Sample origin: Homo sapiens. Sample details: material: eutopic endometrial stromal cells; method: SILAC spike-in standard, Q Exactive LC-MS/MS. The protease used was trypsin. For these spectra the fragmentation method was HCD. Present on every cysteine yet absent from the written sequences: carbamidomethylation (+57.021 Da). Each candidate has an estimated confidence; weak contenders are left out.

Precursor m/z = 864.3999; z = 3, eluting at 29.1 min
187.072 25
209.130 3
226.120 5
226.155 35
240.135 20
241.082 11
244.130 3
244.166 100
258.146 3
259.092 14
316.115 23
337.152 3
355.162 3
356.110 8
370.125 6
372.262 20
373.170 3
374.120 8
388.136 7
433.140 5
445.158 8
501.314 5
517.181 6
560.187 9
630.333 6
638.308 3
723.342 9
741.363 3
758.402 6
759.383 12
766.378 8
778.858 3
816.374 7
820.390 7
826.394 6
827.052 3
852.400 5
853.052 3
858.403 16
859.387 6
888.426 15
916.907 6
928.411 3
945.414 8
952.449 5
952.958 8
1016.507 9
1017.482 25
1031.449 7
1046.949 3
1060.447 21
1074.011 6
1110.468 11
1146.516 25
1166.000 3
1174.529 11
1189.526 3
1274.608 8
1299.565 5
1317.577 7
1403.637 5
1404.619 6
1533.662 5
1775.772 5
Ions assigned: 187.072 -> b2, 226.155 -> y2-H2O, 240.135 -> internal KE-H2O, 241.082 -> internal EE-H2O, 244.130 -> internal N(+0.98)K, 244.166 -> y2, 258.146 -> internal KE, 259.092 -> internal EE, 316.115 -> b3, 355.162 -> internal EN(+0.98)K-H2O, 356.110 -> internal EEN(+0.98)-H2O, 370.125 -> internal EEE-H2O, 372.262 -> y3, 373.170 -> internal EN(+0.98)K, 374.120 -> internal EEN(+0.98), 388.136 -> internal EEE, 445.158 -> b4, 517.181 -> internal EEEE, 560.187 -> b5, 630.333 -> y5, 723.342 -> b12^2+, 741.363 -> y6-H2O, 759.383 -> y6, 766.378 -> y12^2+, 778.858 -> b13-H2O^2+, 816.374 -> b7, 852.400 -> b14^2+, 858.403 -> precursor-H2O^3+, 888.426 -> y7, 916.907 -> b15^2+, 945.414 -> b8, 952.449 -> y15^2+, 952.958 -> y15^2+ isotope, 1016.507 -> y16^2+, 1017.482 -> y8, 1060.447 -> b9, 1074.011 -> y17^2+, 1110.468 -> b18^2+, 1146.516 -> y9, 1166.000 -> b19-NH3^2+, 1174.529 -> b19^2+, 1274.608 -> y10, 1299.565 -> b11-H2O, 1317.577 -> b11, 1403.637 -> y11
Suggested sequence: DAEEN(+0.98)KKEDKEKEEEEEEKPK, almost certain, 99%
Monoisotopic mass: 2590.1770 Da | Error: +0.3 ppm | Share of listed intensity explained: 86% | Bonds covered: 17 of 20 | Source protein: Caldesmon (CALD1, Q05682) | Species: Homo sapiens